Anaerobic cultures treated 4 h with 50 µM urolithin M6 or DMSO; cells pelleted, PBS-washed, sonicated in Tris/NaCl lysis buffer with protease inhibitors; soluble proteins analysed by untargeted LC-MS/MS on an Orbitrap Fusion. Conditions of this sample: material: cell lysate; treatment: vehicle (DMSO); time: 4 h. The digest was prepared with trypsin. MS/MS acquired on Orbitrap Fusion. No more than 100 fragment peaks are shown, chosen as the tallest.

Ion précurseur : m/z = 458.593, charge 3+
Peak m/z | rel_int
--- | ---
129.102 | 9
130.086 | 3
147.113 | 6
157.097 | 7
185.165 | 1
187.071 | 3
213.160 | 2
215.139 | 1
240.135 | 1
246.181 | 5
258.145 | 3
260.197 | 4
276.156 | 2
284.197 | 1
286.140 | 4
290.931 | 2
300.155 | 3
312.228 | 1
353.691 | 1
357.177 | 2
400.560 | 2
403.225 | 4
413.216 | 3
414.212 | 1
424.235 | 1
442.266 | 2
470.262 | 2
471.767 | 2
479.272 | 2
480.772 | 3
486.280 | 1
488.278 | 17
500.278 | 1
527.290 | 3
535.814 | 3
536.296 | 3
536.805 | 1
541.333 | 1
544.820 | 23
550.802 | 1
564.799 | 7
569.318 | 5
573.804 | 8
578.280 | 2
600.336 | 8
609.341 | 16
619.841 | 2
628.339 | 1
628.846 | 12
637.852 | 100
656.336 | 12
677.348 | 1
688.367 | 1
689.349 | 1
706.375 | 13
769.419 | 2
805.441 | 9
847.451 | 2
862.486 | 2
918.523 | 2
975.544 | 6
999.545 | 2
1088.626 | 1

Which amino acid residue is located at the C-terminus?
Lysine, written K.

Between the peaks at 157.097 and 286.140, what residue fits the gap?
The residue mass of glutamate (E) is 129.043, which matches the gap of 129.043.

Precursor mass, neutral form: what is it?
1372.757 Da [(m/z − 1.00728) × 3].

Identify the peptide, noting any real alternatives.
VGELGLVHRHEK
Confidence: 0.99

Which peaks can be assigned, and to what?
[(637.852, "y11++"), (544.820, "y9++"), (488.278, "y8++"), (609.341, "y10++"), (706.375, "y5"), (628.846, "y11-H2O++"), (129.102, "a2"), (600.336, "y10-H2O++"), (157.097, "b2"), (147.113, "y1"), (975.544, "y8"), (569.318, "y4"), (286.140, "b3"), (187.071, "internal GE"), (130.086, "y1-NH3"), (258.145, "a3"), (413.216, "y3"), (535.814, "y9-H2O++"), (300.155, "internal GEL"), (213.160, "internal LV"), (276.156, "y2"), (357.177, "internal GELG"), (479.272, "y8-H2O++"), (918.523, "y7"), (353.691, "y5++"), (284.197, "internal LGL"), (688.367, "y5-H2O"), (689.349, "y5-NH3"), (185.165, "internal LV-CO"), (1088.626, "y9")]

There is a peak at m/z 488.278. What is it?
The ion observed at m/z 488.278 is y8++. It represents the last 8 residues (GLVHRHEK), charge 2+.

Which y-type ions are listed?
y1, y2, y3, y4, y5, y7, y8, y9, y10 and y11.

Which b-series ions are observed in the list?
b2 and b3.

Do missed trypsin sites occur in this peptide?
Yes; the enzyme missed 1, after R9.